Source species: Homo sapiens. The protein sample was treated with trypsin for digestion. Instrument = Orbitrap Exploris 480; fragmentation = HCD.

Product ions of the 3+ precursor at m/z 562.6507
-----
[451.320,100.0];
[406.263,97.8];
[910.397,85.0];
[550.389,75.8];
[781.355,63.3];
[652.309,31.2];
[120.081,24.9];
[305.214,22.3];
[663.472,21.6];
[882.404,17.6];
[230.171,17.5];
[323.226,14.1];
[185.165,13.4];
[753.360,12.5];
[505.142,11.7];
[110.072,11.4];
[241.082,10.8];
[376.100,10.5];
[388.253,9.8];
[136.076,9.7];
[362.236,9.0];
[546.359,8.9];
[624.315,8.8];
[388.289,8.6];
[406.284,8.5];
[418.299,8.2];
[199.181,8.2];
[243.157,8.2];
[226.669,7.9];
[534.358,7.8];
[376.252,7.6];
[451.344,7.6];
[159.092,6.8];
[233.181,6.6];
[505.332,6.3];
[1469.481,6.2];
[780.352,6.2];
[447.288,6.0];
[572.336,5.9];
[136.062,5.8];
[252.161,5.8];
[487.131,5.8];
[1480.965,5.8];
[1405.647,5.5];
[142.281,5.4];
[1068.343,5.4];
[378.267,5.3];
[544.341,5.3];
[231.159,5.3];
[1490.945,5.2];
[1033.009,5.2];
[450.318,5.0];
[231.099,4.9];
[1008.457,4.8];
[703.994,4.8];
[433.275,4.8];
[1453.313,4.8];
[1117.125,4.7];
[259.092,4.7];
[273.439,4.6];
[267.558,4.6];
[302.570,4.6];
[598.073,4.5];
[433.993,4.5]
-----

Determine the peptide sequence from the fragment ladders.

The 3+ precursor ion, m/z 562.6507, has neutral mass 1684.930 Da.

y series read C-terminus first; origin at water plus a proton (19.018):
y1 451.320: +432.302 = K(+304.21)
y2 550.389: +99.069 = V
y3 663.472: +113.083 = L/I
Last y ion to whole peptide (MH+): 1022.47 = an unresolved gap

The b-ion series, read from the N-terminus, with a start of 1.007 (one proton):
b1 406.263: +405.256 = T with the terminal +304.21
b3 652.309: +246.046 = a mass that would fit C(+45.99) + P
b4 781.355: +129.046 = E
b5 910.397: +129.042 = E

Between the cleavages of b 910.397 and y 663.472, by the precursor mass: 113.08 = L/I

Combined: (+304.21)-T[246.046]EELLVK(+304.21). These steps give only the mass of each gap. Leu and Ile weigh the same, so both are written L.

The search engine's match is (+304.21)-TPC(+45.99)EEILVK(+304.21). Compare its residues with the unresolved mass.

PC(+45.99) weighs 246.050, for the gap of 246.046.
Calculated mass 1684.939 Da; observed 1684.930 Da.

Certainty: confident, 99%
Peak labels: 451.32: y1 | 550.39: y2 | 663.47: y3 | 406.26: b1 | 652.31: b3 | 781.36: b4 | 910.40: b5 | 378.27: a1 | 624.32: a3 | 753.36: a4 | 882.40: a5 | 231.10: int. EE-CO | 241.08: int. EE-H2O | 259.09: int. EE | 376.10: int. PC(+45.99)E | 505.14: int. PC(+45.99)EE | 305.21: whole tag